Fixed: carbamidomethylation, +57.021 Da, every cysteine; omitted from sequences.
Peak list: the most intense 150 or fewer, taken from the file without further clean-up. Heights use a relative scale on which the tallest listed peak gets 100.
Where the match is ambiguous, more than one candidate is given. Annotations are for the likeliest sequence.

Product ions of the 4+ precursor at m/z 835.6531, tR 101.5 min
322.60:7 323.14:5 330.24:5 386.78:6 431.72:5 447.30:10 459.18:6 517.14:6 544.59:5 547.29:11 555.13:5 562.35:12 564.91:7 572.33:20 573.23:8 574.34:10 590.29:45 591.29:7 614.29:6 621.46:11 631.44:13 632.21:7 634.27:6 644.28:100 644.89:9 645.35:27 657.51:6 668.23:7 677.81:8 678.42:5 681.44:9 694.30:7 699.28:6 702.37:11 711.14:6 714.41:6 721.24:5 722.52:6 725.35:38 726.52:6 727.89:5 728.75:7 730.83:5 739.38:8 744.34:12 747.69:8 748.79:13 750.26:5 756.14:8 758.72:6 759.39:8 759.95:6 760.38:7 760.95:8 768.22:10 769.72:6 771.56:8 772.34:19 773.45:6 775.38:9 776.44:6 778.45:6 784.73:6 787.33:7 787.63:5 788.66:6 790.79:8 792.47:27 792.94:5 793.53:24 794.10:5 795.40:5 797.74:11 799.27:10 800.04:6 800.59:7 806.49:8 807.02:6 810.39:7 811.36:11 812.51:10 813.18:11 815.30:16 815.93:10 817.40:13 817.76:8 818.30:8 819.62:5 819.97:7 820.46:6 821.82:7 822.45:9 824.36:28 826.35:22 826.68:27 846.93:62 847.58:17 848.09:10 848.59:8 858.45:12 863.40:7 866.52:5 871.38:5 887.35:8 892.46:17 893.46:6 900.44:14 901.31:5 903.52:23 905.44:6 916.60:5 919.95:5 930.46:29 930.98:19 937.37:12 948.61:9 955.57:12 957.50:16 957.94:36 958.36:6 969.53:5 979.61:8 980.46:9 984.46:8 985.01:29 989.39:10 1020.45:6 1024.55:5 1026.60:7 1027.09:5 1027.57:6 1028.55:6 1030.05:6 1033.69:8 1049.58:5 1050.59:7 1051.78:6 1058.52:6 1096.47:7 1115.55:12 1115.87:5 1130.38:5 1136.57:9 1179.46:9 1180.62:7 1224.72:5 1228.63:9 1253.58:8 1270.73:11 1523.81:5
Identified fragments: y17 2+ (846.93), y18 2+ +L (903.52), y19 2+ +Y (985.01), y27 3+ (930.98), b6 (621.46), b7 +G (678.42), b8 +N (792.47), b10 +ST (980.46), y10-NH3 (937.37), b8-NH3 (775.38), b15 2+ or y9-NH3 (824.36), b8-NH3 isotope (776.44)
Match: HIADLAGNSTDEM[Oxidation]YLPVPAFNIINGGSHAGNK - probable
Precursor mass error: -4.7 ppm | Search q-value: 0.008 | Protein match: phosphopyruvate hydratase (AB1Y20_011702, A0AB34IJ96) | Position in protein: 137-168 | Protein's organism: Prymnesium parvum | Measured neutral mass: 3338.583 Da | Order taken from the database: H1-L5, S9-T10, D11-M13, P16-K32

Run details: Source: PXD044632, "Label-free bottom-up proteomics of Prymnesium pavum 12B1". The biological material was derived from Prymnesium parvum. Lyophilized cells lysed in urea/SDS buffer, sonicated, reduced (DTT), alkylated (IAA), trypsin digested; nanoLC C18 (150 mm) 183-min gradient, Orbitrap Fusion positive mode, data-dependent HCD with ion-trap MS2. Sample conditions: strain: 12B1; material: lyophilized cell pellet; extract: tryptic peptides (urea/SDS lysate). The enzyme used for digestion was trypsin. Fragmentation by CID; spectra measured on Orbitrap Fusion. MS2 resolution: low (0.5 m/z tolerance).